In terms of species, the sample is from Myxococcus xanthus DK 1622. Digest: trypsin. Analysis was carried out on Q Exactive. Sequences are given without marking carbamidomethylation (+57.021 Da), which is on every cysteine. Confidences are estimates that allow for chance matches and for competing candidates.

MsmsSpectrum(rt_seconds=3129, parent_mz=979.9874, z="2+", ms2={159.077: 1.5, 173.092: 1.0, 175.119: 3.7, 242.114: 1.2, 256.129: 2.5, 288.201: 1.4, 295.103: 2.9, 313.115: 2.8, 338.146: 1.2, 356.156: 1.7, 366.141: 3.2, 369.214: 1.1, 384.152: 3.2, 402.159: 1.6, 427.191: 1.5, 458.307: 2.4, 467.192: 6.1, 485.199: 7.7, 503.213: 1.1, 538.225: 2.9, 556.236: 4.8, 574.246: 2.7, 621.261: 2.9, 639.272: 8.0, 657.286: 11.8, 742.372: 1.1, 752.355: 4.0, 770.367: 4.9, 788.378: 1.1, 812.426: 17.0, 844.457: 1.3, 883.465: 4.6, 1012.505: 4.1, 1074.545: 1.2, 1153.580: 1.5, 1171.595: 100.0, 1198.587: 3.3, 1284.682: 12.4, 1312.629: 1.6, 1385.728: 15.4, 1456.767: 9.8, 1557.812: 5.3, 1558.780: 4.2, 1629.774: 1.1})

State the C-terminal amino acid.
Arginine, i.e. R.

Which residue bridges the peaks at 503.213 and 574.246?
The peaks are 71.033 apart, matching alanine (A) with residue mass 71.037.

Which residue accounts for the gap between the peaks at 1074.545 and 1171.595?
The residue mass of proline (P) is 97.053, which matches the gap of 97.050.

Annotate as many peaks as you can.
y1 = 175.119, y2 = 288.201, y4 = 458.307, y7 = 844.457, y9 = 1074.545, y10 = 1171.595, y11 = 1284.682, y12 = 1385.728, y13 = 1456.767, y14 = 1557.812, b5 = 402.159, b6 = 503.213, b7 = 574.246, b9 = 788.378, y10-H2O = 1153.580, b4-H2O = 313.115, b5-H2O = 384.152, b6-H2O = 485.199, b7-H2O = 556.236, b8-H2O = 657.286, b9-H2O = 770.367, a2 = 159.077, int(AT) = 173.092

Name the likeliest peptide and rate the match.
1. EGGSATATIPTEQEEAVLR, 0.99
Probably co-isolated: TSAAADMNWEAPPGEASVR (2+, m/z 980.44): y8 = 812.426, y9 = 883.465, y10 = 1012.505, y11 = 1198.587, y12 = 1312.629